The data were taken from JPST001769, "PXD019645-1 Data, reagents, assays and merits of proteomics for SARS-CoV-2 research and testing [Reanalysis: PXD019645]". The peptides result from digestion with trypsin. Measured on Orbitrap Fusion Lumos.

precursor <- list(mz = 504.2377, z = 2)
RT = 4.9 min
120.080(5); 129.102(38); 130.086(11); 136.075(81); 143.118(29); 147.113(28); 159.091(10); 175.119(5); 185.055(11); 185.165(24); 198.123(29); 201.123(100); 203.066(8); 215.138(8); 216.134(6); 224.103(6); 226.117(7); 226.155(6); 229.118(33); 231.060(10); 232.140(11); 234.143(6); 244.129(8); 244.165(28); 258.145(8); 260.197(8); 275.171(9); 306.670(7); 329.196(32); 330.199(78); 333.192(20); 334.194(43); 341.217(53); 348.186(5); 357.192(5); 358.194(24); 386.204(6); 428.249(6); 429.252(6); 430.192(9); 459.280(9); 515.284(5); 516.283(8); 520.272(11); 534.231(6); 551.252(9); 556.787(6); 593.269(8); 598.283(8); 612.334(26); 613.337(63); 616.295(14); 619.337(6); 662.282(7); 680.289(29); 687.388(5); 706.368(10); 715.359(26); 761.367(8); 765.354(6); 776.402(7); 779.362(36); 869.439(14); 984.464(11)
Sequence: DLVEM[+15.9949]EQK - 99%
Mods: oxidation on M5
Chemical formula: C41H70N10O17S
Precursor mass error: -3.2 ppm
Explained intensity: 30%
Backbone bonds with an ion: 5 of 7
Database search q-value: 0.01
Assignments: y1 147.113, y2 275.171, y4 551.252, y5 680.289, y6 779.362, b2 229.118, y1-H2O 129.102, y1-NH3 130.086, y2-NH3 258.145, y3-H2O 386.204, y5-CH4SO 616.295, y5-H2O 662.282, y6-CH4SO 715.359, a2 201.123